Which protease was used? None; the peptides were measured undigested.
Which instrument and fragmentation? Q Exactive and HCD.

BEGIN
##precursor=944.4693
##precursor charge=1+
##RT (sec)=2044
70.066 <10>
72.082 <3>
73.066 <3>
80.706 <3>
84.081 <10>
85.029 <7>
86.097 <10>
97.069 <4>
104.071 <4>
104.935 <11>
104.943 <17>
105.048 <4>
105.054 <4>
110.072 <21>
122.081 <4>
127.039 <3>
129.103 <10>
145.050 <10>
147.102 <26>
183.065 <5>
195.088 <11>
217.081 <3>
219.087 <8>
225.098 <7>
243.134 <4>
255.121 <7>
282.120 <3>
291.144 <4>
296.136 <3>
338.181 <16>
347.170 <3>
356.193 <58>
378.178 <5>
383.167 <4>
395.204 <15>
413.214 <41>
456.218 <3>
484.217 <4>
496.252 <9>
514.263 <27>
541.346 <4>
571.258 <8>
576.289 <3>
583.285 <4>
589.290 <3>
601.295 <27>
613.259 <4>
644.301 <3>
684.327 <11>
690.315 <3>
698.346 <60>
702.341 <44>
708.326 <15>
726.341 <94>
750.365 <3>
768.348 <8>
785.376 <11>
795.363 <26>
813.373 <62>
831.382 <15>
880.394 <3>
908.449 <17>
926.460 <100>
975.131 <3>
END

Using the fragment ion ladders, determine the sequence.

The precursor ion at m/z 944.4693 carries charge 1+, so its neutral mass is 943.462 Da.

Take water plus a proton (19.018) as the start and read the y series from the C-terminus:
y(n) 356.193: +337.175 = residues not identified by this step
y(n) 413.214: +57.021 = G
y(n) 514.263: +101.049 = T
y(n) 601.295: +87.032 = S
y(n) 702.341: +101.046 = T
y(n) 831.382: +129.041 = E
Last y ion to MH+: 113.09 = L/I

b fragments, read from the N-terminus, starting with one proton (1.007):
b2 243.134: +242.127 = a mass that would fit E + L/I, or K + N
b(n) 726.341: +483.207 = residues not identified by this step
b(n) 813.373: +87.032 = S
Subtracting water and the last b ion from MH+: 113.09 = L/I

b 726.341 plus y 356.193 differs from the neutral mass plus two protons by 137.06 = H

So the match is LETSTGHSL, and its mass works out to 943.461 Da. The masses do not tell L from I, so that choice is not read from the ladders.

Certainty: secure, 99%
Labelled peaks: immonium L/I (86.097); immonium H (110.072); internal-GH (195.088); internal-HS (225.098); b2 (243.134); internal-GHS (282.120); internal-TGH (296.136); y3-H2O (338.181); y3 (356.193); internal-STGH (383.167); y4-H2O (395.204); y4 (413.214); y5-H2O (496.252); y5 (514.263); y6-H2O (583.285); y6 (601.295); y7-H2O (684.327); a7 (698.346); y7 (702.341); b7-H2O (708.326); b7 (726.341); a8 (785.376); b8-H2O (795.363); b8 (813.373); y8 (831.382); parent-H2O (926.460)